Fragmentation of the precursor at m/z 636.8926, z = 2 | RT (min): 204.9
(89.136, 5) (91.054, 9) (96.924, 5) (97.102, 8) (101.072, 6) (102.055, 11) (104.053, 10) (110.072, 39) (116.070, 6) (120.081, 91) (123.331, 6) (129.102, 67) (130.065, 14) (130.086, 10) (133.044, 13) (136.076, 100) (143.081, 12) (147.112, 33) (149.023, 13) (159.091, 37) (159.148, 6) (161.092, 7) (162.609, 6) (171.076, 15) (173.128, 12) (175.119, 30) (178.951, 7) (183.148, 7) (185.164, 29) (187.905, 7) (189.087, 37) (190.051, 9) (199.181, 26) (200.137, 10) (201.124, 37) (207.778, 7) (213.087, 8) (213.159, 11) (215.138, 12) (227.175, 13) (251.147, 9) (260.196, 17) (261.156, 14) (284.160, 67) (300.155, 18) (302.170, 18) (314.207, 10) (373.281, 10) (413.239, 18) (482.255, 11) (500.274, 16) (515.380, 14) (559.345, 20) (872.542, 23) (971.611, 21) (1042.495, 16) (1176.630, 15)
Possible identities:
- STIVSLLADLLK | almost certain, 99%
Chemical formula: C58H105N13O18; Precursor mass error: +0.5 ppm; Cleavages seen: 7 of 11; Protein: Protein KTI12 homolog (G4VB51); Position in protein: 15-26; Neutral mass: 1271.771 Da
Marked peaks: 129.102 = y1-H2O+, 130.086 = y1-NH3+, 147.112 = y1+, 161.092 = a2+, 171.076 = b2-H2O+, 189.087 = b2+, 260.196 = y2+, 284.160 = b3-H2O+, 300.155 = int LAD, 302.170 = b3+, 314.207 = int TIV, 373.281 = y3+, 413.239 = int LLAD, 559.345 = y5+, 872.542 = y8+, 971.611 = y9+

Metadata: Sample from Schistosoma mansoni. Experimental condition: material: male posterior third (back end); time: adult, 45 days after mouse infection; sex: male. Digest: trypsin.